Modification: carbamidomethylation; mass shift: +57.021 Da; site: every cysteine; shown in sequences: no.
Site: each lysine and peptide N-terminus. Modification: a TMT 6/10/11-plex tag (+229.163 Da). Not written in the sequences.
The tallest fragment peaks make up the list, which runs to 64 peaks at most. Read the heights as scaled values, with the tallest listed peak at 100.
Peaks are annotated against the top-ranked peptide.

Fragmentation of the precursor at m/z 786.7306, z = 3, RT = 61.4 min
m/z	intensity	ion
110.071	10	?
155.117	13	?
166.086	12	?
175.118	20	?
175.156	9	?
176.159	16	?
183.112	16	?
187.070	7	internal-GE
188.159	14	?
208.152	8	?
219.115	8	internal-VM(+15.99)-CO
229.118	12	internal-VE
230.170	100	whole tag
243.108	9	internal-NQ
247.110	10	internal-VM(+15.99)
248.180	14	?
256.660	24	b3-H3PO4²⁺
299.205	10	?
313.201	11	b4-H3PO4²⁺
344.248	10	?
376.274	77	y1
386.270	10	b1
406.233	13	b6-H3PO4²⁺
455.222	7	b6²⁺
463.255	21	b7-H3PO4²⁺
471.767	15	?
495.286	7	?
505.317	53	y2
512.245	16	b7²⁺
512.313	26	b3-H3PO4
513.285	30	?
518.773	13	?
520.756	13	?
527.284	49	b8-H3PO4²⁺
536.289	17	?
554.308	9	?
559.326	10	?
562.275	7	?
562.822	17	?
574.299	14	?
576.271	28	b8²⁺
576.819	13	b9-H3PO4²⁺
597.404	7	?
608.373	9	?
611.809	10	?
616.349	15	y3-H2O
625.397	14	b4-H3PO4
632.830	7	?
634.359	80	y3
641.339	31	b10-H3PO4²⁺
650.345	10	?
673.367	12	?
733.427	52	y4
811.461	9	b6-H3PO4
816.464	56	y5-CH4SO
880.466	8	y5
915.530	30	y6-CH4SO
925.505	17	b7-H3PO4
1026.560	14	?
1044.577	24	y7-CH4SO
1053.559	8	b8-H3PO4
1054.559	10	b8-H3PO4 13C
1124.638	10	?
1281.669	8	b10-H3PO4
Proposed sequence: RGS(+79.97)IGENQVEVM(+15.99)VEEK
Conf.: 99%
Lower-ranked matches: n/a
Mods: phosphorylation on S3 and oxidation on M12; Calculated mass: 2357.1704 Da; Intensity explained: 69%; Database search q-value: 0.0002; Source protein: Caldesmon (CALD1, Q05682); Position in protein: 200-215; Protein's organism: Homo sapiens; Neutral mass: 2357.170 Da; Order not fixed by the main ion series: G2-E6, V9-V11

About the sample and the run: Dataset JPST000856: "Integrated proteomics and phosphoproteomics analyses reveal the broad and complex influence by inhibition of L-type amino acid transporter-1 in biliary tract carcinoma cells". Biological source: Homo sapiens. Conditions of this sample: strain: KKU-100; material: biliary tract cancer cells; extract: IMAC phosphopeptide enrichment. Digestion was done with trypsin. MS instrument: Q Exactive.